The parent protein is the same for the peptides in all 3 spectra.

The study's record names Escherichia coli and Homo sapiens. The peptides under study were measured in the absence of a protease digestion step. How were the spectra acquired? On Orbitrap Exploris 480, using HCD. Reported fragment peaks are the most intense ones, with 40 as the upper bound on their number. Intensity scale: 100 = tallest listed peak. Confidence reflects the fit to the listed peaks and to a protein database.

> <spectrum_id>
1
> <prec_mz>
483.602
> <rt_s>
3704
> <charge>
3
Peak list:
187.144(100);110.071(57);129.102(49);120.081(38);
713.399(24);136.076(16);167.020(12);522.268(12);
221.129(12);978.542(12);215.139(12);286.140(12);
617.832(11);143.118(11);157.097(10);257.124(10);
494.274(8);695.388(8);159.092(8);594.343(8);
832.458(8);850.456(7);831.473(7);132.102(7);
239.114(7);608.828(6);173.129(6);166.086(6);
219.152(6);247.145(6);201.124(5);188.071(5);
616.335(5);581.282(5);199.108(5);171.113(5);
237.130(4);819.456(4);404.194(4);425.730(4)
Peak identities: 110.071 immonium H | 120.081 immonium F | 129.102 internal GV-CO | 143.118 internal LG-CO | 157.097 internal GV | 171.113 internal LG | 187.144 a2 | 215.139 b2 | 239.114 y2-H2O | 247.145 internal VF | 257.124 y2 | 286.140 internal GVE | 404.194 y3 | 425.730 y7^2 | 594.343 internal PLVFH | 608.828 y11-H2O^2 | 616.335 y5 | 617.832 y11^2 | 695.388 y6-H2O | 713.399 y6 | 832.458 y7-H2O | 850.456 y7
Rank 1: TLGVEVHPLVFHT, probability 99%

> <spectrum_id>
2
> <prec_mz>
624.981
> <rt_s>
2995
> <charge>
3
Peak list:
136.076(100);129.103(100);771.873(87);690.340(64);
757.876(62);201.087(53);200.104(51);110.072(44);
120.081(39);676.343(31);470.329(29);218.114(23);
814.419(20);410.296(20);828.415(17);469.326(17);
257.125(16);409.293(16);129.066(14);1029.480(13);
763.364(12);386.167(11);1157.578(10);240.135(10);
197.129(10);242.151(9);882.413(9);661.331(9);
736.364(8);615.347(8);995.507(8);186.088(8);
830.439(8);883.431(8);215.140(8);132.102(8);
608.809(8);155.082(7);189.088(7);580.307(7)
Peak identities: 120.081 immonium F | 129.066 b2 | 136.076 immonium Y | 186.088 internal GQ | 200.104 y2-H2O | 201.087 y2-NH3 | 218.114 y2 | 242.151 internal IQ | 257.125 b3 | 386.167 b4 | 608.809 b12^2 | 661.331 b6 | 690.340 b13^2 | 763.364 b14-NH3^2 | 771.873 b14^2 | 828.415 b15^2
Rank 1: AGQEKFGGLRDGYYIQA, probability 99%

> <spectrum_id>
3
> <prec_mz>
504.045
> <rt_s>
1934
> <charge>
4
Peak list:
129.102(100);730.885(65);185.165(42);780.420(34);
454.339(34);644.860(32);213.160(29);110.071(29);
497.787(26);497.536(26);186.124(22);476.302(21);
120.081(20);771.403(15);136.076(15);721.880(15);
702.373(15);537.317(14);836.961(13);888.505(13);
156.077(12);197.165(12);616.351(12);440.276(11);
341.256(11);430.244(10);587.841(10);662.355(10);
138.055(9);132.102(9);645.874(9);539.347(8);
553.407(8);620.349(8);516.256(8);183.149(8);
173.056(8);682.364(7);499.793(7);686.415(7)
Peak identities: 110.071 immonium H | 120.081 immonium F | 156.077 y1 | 173.056 internal GD | 185.165 internal LV-CO | 186.124 internal GK | 213.160 internal LV | 341.256 b3 | 430.244 y12^3 | 440.276 y3 | 454.339 b4 | 499.793 prec-NH3^4 | 537.317 y9^2 | 539.347 y4 | 553.407 b5 | 587.841 y10^2 | 616.351 y11^2 | 644.860 y12^2 | 686.415 y5 | 702.373 y13^2 | 721.880 y14-H2O^2 | 730.885 y14^2 | 780.420 y15^2 | 836.961 y16^2 | 888.505 y7
Rank 1: KLVLVGDGGTGKTTFVKRH, probability 99%

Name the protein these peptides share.
GTP-binding nuclear protein Ran (RAN, P62826, Homo sapiens).

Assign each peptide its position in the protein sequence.
KLVLVGDGGTGKTTFVKRH (12-30), TLGVEVHPLVFHT (42-54), AGQEKFGGLRDGYYIQA (67-83).

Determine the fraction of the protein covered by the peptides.
That is 49 of 216 residues, so 23%.